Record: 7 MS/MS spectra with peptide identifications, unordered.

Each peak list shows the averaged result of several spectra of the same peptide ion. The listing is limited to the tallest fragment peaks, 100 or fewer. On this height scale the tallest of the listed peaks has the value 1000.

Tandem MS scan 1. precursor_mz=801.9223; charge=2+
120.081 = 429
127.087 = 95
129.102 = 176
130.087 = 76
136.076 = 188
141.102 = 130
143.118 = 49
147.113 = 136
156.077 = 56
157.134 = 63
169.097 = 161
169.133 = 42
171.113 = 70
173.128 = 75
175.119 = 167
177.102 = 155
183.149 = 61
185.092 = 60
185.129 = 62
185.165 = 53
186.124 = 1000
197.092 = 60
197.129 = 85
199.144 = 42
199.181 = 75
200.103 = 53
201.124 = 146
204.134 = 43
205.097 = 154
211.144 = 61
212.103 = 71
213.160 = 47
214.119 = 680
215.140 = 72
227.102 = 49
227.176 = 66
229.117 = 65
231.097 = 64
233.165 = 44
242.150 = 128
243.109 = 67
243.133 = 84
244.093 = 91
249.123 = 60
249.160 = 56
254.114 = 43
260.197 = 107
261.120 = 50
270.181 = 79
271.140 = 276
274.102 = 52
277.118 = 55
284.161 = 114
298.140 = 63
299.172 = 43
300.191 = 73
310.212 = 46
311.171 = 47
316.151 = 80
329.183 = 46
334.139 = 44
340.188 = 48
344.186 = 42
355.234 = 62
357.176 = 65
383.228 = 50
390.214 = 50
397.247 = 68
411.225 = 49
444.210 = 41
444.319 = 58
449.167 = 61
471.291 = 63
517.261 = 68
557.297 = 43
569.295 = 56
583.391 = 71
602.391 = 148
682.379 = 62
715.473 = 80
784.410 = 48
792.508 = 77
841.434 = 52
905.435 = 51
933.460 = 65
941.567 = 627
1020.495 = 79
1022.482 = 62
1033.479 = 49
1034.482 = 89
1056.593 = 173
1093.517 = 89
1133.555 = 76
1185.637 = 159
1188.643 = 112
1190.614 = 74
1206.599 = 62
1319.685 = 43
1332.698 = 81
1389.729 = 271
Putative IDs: {"NVGFEDPELGTAILK": "high"}
Annotated peaks:
120.08 → imm(F)
129.10 → y1-H2O
130.09 → y1-NH3
143.12 → int. LG-CO
147.11 → y1
157.13 → int. AI-CO
171.11 → int. LG
177.10 → int. GF-CO
185.13 → int. AI
186.12 → a2
197.09 → b2-NH3
199.18 → int. IL-CO
205.10 → int. GF
214.12 → b2
215.14 → int. EL-CO
227.10 → int. PE
227.18 → int. IL
243.13 → int. EL
249.12 → int. FE-CO
254.11 → b3-NH3
260.20 → y2
271.14 → b3
277.12 → int. FE
334.14 → int. GFE
340.19 → int. PEL
444.32 → y4
449.17 → int. GFED
471.29 → y9 2+
569.30 → int. PELGTA
602.39 → y6
715.47 → y7
941.57 → y9
1056.59 → y10
1185.64 → y11
1332.70 → y12
1389.73 → y13

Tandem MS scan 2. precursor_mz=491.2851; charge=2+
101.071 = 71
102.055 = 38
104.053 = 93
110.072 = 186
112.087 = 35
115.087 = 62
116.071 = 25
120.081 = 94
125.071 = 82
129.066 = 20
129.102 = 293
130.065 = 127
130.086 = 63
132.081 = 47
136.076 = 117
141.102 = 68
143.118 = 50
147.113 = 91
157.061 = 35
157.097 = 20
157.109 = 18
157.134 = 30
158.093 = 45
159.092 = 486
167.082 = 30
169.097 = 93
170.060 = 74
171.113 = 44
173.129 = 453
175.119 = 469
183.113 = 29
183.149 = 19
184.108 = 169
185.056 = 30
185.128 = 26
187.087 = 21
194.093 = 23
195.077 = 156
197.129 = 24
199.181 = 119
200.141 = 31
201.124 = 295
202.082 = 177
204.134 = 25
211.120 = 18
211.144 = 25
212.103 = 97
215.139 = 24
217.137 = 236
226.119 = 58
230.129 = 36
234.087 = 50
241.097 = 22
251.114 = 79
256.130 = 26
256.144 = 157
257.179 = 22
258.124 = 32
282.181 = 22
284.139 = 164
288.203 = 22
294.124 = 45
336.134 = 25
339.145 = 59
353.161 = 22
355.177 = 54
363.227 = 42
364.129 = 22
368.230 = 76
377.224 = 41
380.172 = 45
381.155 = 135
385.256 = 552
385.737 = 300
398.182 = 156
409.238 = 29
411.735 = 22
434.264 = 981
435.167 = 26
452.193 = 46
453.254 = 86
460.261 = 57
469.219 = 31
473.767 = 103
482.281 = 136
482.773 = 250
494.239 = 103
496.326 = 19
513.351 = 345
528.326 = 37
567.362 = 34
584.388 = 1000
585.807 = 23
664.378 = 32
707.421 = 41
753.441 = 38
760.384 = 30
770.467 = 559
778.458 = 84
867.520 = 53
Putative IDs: {"NPWAKPLR": "high"}
Annotated peaks:
112.09 → imm(R-NH3)
157.11 → y1-H2O
158.09 → y1-NH3
159.09 → imm(W)
175.12 → y1
183.15 → int. PL-CO
184.11 → a2
194.09 → b2-H2O
195.08 → b2-NH3
200.14 → int. AK
211.14 → int. PL
212.10 → b2
230.13 → int. WA-CO
256.14 → int. PW-CO
257.18 → y4 2+
258.12 → int. WA
284.14 → int. PW
288.20 → y2
355.18 → int. PWA
368.23 → y3-NH3
377.22 → y6-NH3 2+
380.17 → b3-H2O
381.16 → b3-NH3
385.26 → y3
385.74 → y6 2+
398.18 → b3
434.26 → y7 2+
452.19 → b4-NH3
469.22 → b4
482.28 → parent-H2O 2+
482.77 → parent-NH3 2+
496.33 → y4-NH3
513.35 → y4
567.36 → y5-NH3
584.39 → y5
753.44 → y6-NH3
770.47 → y6
867.52 → y7

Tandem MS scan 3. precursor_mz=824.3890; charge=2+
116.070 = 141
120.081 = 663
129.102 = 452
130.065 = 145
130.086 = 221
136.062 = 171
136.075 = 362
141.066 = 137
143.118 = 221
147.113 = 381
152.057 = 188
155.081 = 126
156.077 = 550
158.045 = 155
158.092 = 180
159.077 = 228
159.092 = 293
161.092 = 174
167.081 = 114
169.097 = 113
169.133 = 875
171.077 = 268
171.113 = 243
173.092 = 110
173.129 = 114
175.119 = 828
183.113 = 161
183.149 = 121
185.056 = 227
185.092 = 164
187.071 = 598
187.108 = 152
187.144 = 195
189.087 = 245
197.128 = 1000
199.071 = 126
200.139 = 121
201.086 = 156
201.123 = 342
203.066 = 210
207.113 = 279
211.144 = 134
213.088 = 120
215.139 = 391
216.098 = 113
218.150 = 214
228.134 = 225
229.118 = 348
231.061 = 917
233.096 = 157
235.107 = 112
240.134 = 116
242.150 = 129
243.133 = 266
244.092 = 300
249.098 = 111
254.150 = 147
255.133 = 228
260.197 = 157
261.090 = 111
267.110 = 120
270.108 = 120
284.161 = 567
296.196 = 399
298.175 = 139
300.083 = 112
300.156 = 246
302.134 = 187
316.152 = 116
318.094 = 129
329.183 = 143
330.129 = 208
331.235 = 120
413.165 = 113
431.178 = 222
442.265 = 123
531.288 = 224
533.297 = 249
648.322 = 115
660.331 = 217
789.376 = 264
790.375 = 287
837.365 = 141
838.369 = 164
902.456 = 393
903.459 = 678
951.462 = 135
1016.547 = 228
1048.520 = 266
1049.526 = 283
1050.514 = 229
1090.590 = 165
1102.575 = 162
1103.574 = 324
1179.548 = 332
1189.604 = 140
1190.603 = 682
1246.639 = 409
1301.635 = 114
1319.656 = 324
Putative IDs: {"N[+0.9840]DVESSILEENLER": "high"}
Annotated peaks:
158.09 → y1-NH3
175.12 → y1
203.07 → a2
231.06 → b2
302.13 → a3
330.13 → b3
531.29 → y4
660.33 → y5
789.38 → y6
902.46 → y7
1102.58 → y9
1189.60 → y10

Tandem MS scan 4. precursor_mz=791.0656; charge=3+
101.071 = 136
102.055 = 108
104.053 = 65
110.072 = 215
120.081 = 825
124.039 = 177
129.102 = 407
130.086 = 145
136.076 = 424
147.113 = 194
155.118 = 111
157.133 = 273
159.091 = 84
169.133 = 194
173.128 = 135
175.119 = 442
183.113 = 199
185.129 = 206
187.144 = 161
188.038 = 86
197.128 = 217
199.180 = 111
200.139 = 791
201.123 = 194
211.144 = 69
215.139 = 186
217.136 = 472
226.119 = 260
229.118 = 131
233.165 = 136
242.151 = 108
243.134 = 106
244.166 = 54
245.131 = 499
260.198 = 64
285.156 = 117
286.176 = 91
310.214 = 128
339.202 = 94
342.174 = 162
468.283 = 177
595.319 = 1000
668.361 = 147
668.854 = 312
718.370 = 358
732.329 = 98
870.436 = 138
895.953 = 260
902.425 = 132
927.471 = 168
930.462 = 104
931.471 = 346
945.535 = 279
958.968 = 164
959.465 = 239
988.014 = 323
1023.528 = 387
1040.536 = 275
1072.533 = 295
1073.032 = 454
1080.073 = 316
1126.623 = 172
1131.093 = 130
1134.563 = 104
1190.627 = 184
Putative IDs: {"NLGGIIIIDFIDM[+15.9949]NNEDHRR": "fairly high"}
Annotated peaks:
102.06 → imm(E)
104.05 → imm(M)
110.07 → imm(H)
120.08 → imm(F)
175.12 → y1
200.14 → a2
285.16 → b3
342.17 → b4
468.28 → y3
870.44 → y14-CH4SO 2+
902.43 → y14 2+
958.97 → y15 2+
959.47 → y15 2+ M+1
1040.54 → y18-CH4SO 2+
1072.53 → y18 2+
1073.03 → y18 2+ M+1

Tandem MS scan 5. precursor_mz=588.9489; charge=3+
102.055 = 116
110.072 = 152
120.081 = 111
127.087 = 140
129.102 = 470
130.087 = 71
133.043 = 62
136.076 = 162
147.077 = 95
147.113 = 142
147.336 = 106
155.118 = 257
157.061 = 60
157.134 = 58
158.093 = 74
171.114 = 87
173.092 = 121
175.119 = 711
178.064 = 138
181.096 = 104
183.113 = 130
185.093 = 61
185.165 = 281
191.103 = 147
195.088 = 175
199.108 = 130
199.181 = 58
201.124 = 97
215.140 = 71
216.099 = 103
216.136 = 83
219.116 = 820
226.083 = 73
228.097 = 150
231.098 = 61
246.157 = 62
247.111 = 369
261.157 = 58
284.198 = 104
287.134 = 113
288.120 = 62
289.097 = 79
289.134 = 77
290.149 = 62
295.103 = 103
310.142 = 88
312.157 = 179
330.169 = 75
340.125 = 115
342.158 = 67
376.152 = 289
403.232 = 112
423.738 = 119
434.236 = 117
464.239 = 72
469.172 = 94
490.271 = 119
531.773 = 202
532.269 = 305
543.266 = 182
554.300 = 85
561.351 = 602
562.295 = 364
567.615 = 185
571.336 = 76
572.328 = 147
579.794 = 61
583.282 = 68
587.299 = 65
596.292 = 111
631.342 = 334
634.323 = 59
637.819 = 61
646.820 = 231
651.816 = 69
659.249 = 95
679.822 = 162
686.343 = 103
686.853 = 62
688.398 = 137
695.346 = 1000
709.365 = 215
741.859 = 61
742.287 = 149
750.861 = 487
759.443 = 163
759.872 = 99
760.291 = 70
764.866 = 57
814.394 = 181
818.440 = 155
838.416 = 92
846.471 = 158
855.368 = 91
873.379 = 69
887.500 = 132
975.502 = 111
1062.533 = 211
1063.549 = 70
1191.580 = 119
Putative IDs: {"M[+15.9949]VEPTESESKVELDR": "high"}
Annotated peaks:
102.06 → imm(E)
158.09 → y1-NH3
171.11 → int. PT-CO
175.12 → y1
181.10 → int. PT-H2O
183.11 → b2-CH4SO
199.11 → int. PT
216.14 → int. SK
219.12 → a2
231.10 → int. TE
247.11 → b2
290.15 → y2
312.16 → b3-CH4SO
376.15 → b3
403.23 → y3
423.74 → y7 2+
531.77 → y9 2+
532.27 → y4
567.62 → parent-CH4SO 3+
583.28 → parent-NH3 3+
587.30 → y10-H2O 2+
596.29 → y10 2+
631.34 → y5
637.82 → y11-H2O 2+
646.82 → y11 2+
686.34 → y12-H2O 2+
686.85 → y12-H2O 2+ M+1
695.35 → y12 2+
750.86 → y13-H2O 2+
759.44 → y6
759.87 → y13 2+
846.47 → y7
855.37 → b8-CH4SO
975.50 → y8
1062.53 → y9
1063.55 → y9 M+1
1191.58 → y10

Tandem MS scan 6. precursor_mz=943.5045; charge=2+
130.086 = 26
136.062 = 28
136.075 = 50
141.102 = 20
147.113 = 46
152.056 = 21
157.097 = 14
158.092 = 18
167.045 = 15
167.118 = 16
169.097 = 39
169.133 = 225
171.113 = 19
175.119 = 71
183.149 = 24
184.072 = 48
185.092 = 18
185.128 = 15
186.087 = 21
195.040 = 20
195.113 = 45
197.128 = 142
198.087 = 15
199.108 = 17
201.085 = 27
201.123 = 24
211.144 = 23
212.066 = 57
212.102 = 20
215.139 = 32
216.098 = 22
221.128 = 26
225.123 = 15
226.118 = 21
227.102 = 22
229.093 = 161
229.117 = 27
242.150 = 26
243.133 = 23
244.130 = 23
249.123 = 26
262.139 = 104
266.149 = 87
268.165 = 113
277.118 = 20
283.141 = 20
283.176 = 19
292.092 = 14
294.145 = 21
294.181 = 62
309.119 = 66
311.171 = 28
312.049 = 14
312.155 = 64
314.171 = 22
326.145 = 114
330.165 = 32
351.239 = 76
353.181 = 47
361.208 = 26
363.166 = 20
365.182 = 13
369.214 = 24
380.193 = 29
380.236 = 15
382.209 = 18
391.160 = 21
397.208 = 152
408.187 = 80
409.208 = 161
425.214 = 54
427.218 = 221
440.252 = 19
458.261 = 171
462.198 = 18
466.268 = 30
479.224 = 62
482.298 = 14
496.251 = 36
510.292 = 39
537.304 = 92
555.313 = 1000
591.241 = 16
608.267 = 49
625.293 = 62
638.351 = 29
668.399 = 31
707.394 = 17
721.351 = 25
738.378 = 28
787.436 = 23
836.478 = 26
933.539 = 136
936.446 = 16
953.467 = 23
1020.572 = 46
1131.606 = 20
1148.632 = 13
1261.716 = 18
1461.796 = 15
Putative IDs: {"NNPVAELQSPPAIPPVDK": "high"}
Annotated peaks:
130.09 → y1-NH3
141.10 → int. PA-CO
147.11 → y1
157.10 → int. SP-CO
167.12 → int. PP-CO
169.10 → int. PA
169.13 → int. PV-CO
171.11 → int. VA
183.15 → int. IP-CO
185.09 → int. SP
185.13 → int. AI
195.11 → int. PP
197.13 → int. PV
198.09 → int. QS-H2O
201.09 → int. AE
211.14 → int. IP
212.07 → b2-NH3
212.10 → int. NP
215.14 → int. EL-CO
216.10 → int. QS
225.12 → int. EL-H2O
229.09 → b2
242.15 → int. LQ
243.13 → int. EL
244.13 → y2-H2O
262.14 → y2
266.15 → int. PPA
268.17 → int. PVA
294.18 → int. PPV
309.12 → b3-NH3
311.17 → int. NPV
312.16 → int. PVD
314.17 → int. AEL
326.15 → b3
353.18 → int. SPPA
361.21 → y3
382.21 → int. NPVA
397.21 → int. PVAE
408.19 → b4-NH3
409.21 → int. PPVD
425.21 → b4
440.25 → y4-H2O
458.26 → y4
479.22 → b5-NH3
496.25 → b5
510.29 → int. PVAEL
537.30 → y5-H2O
555.31 → y5
608.27 → b6-NH3
625.29 → b6
638.35 → int. PVAELQ
668.40 → y6
721.35 → b7-NH3
738.38 → b7
933.54 → y9
936.45 → b9-NH3
953.47 → b9
1020.57 → y10
1131.61 → y11-NH3
1148.63 → y11
1261.72 → y12
1461.80 → y14

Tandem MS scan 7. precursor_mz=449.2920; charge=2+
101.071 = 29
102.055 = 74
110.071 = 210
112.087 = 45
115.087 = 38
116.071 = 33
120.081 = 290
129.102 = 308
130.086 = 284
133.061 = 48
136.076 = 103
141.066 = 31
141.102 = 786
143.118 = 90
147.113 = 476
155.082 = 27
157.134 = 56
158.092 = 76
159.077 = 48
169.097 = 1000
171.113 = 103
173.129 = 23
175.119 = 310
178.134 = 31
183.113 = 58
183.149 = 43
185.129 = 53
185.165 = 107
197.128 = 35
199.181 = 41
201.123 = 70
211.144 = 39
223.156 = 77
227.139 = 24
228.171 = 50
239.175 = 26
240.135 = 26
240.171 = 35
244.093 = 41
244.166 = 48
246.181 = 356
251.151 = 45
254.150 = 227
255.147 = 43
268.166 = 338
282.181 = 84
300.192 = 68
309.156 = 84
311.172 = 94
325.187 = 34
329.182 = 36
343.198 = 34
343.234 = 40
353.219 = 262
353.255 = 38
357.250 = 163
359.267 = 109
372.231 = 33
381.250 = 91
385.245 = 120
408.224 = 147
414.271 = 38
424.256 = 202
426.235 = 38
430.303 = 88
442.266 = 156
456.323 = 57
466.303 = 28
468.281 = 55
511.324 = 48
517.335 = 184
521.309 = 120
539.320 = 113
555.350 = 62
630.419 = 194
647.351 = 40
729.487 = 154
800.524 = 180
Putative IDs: {"PAVLSAIVK": "high"}
Annotated peaks:
129.10 → y1-H2O
130.09 → y1-NH3
141.07 → int. SA-H2O
141.10 → a2
143.12 → int. AV-CO
147.11 → y1
157.13 → int. AI-CO
159.08 → int. SA
169.10 → b2
171.11 → int. AV
173.13 → int. LS-CO
183.11 → int. LS-H2O
185.13 → int. AI
201.12 → int. LS
228.17 → y2-H2O
240.17 → a3
246.18 → y2
268.17 → b3
282.18 → int. VLS-H2O
300.19 → int. VLS
353.26 → a4
359.27 → y3
381.25 → b4
385.25 → int. LSAI
430.30 → y4
468.28 → b5
511.32 → a6
517.34 → y5
521.31 → b6-H2O
539.32 → b6
630.42 → y6
729.49 → y7
800.52 → y8

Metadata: The sample is from Escherichia coli. Fragmentation was done with HCD.